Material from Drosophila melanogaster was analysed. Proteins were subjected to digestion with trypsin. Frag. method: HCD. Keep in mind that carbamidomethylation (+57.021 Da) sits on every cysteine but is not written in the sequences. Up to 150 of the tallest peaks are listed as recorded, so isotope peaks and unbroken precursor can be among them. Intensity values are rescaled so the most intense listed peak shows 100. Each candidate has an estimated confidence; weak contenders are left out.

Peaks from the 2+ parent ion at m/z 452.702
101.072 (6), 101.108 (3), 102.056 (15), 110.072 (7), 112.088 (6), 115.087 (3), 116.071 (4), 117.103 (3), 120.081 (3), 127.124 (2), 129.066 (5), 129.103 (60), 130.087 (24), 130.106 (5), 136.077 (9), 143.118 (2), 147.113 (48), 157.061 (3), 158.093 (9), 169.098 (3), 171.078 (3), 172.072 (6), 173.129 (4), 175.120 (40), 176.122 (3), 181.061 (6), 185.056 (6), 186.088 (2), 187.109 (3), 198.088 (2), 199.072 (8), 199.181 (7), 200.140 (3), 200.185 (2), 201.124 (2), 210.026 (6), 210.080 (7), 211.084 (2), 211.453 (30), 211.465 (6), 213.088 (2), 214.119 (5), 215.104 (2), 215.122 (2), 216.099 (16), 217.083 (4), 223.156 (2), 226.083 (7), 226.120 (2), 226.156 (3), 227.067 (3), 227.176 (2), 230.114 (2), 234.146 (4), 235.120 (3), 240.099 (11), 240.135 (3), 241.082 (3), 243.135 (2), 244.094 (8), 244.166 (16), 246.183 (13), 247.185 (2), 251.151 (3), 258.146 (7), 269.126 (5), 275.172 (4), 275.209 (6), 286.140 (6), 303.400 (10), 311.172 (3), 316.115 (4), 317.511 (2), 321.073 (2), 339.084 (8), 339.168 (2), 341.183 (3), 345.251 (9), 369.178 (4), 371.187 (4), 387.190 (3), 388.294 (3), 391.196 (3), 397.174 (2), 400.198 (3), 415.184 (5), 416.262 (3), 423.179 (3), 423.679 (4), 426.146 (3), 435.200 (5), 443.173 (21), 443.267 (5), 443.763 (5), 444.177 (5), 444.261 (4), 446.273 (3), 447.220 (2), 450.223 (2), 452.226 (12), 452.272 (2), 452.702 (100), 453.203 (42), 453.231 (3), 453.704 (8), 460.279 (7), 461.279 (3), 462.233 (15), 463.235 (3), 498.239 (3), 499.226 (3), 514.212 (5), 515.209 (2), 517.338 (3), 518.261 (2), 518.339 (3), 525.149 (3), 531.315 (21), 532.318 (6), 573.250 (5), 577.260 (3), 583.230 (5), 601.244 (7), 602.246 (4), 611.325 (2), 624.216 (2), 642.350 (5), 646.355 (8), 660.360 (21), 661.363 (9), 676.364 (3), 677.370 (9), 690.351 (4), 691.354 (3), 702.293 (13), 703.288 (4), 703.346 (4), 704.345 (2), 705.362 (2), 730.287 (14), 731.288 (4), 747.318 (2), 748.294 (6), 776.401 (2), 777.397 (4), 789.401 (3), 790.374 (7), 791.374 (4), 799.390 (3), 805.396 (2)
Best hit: PDETASER, likely, 70%; or other, unlikely, 30%
Observed mass: 903.389 Da
Assigned peaks:
102.056 imm. E
112.088 imm. R-NH3
158.093 y1-NH3
175.120 y1
176.122 y1 M+1
213.088 b2
391.196 y3
415.184 a4
443.173 b4
444.177 b4 M+1
452.702 precursor(2+)
453.203 precursor(2+) M+1
453.704 precursor(2+) M+2
462.233 y4
463.235 y4 M+1
514.212 b5
573.250 a6
583.230 b6-H2O
601.244 b6
602.246 b6 M+1
702.293 a7
730.287 b7
731.288 b7 M+1